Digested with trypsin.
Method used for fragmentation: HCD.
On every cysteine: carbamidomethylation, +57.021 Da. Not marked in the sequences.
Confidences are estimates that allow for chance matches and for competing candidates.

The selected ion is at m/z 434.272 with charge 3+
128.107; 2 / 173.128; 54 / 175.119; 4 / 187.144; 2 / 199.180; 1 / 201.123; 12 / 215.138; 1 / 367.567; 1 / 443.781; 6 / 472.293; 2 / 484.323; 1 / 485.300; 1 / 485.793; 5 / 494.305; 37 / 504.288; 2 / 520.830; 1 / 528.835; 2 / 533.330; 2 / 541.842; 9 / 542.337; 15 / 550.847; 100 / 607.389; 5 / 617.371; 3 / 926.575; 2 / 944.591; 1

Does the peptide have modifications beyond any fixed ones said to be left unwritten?
No reportable modification.

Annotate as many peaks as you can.
y1 +R at 175.119, y4 +SKN at 504.288, y5 +L at 617.371, y7^2 +LR at 443.781, y8^2 +T at 494.305, y9^2 +L at 550.847, y9^3 at 367.567, y10^2 +L at 607.389, b2 +SL at 201.123, y8-H2O^2 at 485.300, y8-NH3^2 at 485.793, y9-H2O^2 at 541.842, y9-NH3^2 at 542.337, a2 at 173.128, internal LT-CO at 187.144, internal LT at 215.138, internal LTLR at 484.323

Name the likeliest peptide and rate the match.
SLLTLRLSKNR (firm, 99%)